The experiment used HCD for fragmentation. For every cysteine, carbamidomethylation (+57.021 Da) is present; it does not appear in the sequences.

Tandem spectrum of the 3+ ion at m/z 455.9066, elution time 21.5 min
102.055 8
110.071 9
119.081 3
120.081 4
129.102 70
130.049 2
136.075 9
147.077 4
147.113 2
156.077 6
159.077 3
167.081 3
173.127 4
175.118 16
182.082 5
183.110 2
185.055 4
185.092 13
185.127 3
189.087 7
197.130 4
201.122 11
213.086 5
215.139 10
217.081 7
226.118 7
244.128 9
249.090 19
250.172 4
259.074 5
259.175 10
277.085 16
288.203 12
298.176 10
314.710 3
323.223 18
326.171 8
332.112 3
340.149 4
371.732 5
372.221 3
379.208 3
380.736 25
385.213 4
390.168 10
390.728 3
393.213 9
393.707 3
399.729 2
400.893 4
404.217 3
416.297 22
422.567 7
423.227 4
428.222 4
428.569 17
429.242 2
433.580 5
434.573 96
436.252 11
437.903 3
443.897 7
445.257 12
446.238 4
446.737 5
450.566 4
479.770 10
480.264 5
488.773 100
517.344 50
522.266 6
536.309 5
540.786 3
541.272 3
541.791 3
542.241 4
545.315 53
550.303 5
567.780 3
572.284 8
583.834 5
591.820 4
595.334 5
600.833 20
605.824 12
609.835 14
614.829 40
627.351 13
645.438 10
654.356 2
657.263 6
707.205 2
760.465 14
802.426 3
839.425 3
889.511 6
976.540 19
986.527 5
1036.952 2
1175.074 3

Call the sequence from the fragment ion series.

Precursor m/z 455.9066, charge 3+, neutral mass 1364.698 Da.

y ladder (C-terminus first), start = water + proton (19.018):
y1 175.118: +156.100 = R
y2 288.203: +113.085 = L/I
y3 416.297: +128.094 = K
y4 517.344: +101.047 = T
y5 645.438: +128.094 = K
y6 760.465: +115.027 = D
y7 889.511: +129.046 = E
y8 976.540: +87.029 = S
End of the y ladder to MH+: 389.17 = a gap, left open

Reading the b ions from the N-terminus, with a proton (1.007) as the start:
b2 277.085: +276.078 = a gap that could be E + M(+15.99)
b3 390.168: +113.083 = L/I

Sequence with mass gaps: <gap 276.078>LSEDKTKLR. Mass does not tell L from I, so L stands for either.

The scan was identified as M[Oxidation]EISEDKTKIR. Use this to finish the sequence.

The gap of 276.078 is M[Oxidation]E, calculated 276.078.
The peptide's calculated mass is 1364.697 Da.

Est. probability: 99%
Matched peaks: 175.118 (y1); 288.203 (y2); 416.297 (y3); 517.344 (y4); 259.175 (y4²⁺); 645.438 (y5); 323.223 (y5²⁺); 760.465 (y6); 380.736 (y6²⁺); 889.511 (y7); 445.257 (y7²⁺); 976.540 (y8); 488.773 (y8²⁺); 545.315 (y9²⁺); 609.835 (y10²⁺); 277.085 (b2); 390.168 (b3); 250.172 (y4-H2O²⁺); 314.710 (y5-NH3²⁺); 371.732 (y6-H2O²⁺); 372.221 (y6-NH3²⁺); 436.252 (y7-H2O²⁺); 479.770 (y8-H2O²⁺); 480.264 (y8-NH3²⁺); 536.309 (y9-H2O²⁺); 600.833 (y10-H2O²⁺); 213.086 (b2-CH4SO); 259.074 (b2-H2O); 326.171 (b3-CH4SO); 542.241 (b5-CH4SO); 249.090 (a2); 434.573 (precursor-CH4SO³⁺); 173.127 (internal IS-CO); 189.087 (internal SE-CO); 201.122 (internal IS); 217.081 (internal SE); 244.128 (internal DK); 102.055 (immonium E)